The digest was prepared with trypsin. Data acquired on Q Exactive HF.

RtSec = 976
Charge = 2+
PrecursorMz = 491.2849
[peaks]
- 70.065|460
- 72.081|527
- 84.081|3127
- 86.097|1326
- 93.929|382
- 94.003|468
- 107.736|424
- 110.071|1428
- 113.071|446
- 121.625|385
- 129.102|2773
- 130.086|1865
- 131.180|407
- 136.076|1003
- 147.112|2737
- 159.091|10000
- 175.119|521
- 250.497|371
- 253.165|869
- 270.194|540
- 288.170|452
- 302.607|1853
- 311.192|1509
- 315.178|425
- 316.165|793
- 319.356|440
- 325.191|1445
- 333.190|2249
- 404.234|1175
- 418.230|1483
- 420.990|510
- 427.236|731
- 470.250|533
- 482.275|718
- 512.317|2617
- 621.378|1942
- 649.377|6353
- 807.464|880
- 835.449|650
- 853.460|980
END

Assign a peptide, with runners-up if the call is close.
LRLEHWK (90%)

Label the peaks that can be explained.
84.081 (K-NH3 immonium), 86.097 (L/I immonium), 110.071 (H immonium), 129.102 (y1-H2O), 130.086 (y1-NH3), 147.112 (y1), 159.091 (W immonium), 253.165 (b2-NH3), 270.194 (b2), 315.178 (y2-H2O), 316.165 (y2-NH3), 325.191 (b5^2), 333.190 (y2), 418.230 (b6^2), 470.250 (y3), 482.275 (p-H2O^2), 512.317 (b4), 621.378 (a5), 649.377 (b5), 807.464 (a6), 835.449 (b6)